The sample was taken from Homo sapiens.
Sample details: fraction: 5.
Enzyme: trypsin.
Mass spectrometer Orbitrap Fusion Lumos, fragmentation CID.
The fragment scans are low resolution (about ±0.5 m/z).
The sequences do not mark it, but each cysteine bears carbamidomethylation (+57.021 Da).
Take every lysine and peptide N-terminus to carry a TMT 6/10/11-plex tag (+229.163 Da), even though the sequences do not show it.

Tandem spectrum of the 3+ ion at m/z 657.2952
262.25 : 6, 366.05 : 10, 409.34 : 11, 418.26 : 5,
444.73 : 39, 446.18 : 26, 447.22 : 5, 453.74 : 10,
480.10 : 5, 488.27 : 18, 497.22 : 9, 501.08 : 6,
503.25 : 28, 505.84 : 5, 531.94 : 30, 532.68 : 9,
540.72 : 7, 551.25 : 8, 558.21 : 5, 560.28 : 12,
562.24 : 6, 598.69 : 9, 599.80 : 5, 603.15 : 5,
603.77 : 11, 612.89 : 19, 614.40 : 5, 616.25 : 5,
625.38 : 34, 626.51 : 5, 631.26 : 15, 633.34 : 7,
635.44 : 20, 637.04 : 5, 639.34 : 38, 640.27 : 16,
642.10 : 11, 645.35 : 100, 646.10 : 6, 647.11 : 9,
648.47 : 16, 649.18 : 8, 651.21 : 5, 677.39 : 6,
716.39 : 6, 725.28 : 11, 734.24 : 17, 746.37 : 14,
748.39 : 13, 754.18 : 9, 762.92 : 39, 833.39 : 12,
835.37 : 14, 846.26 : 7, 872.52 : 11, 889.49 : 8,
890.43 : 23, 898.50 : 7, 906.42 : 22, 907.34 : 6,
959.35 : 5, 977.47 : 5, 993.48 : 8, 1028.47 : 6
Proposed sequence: MSDNASASSGSDQGPSSR (high, 99%)
Modified residues: only the fixed ones; Chemical formula: C72[13C]4H125N24[15N]O34S; Precursor error: -0.4 ppm; Share of listed intensity explained: 36%; Backbone bonds with an ion: 13 of 17; Organism: Homo sapiens; Residues whose order the peaks leave open: M1-N4, P15-S16
Fragment ions: 262.25 [y2+ +SR], 503.25 [y5+ +GPS], 631.26 [y6+ +Q], 746.37 [y7+ +D], 833.39 [y8+ +S], 890.43 [y9+ +G], 977.47 [y10+ +S], 532.68 [y11++ +S], 677.39 [b4+], 748.39 [b5+ +A], 835.37 [b6+ +S], 906.42 [b7+ +A], 993.48 [b8+ +S], 540.72 [b9++ +S], 612.89 [b11++ +GS], 734.24 [b13++ +DQ], 762.92 [b14++ +G], 898.50 [b17++ +PSS], 725.28 [b13-H2O++], 446.18 [y4+ or y9++], 889.49 [b17-H2O++ or b7-NH3+], 907.34 [b7+ 13C]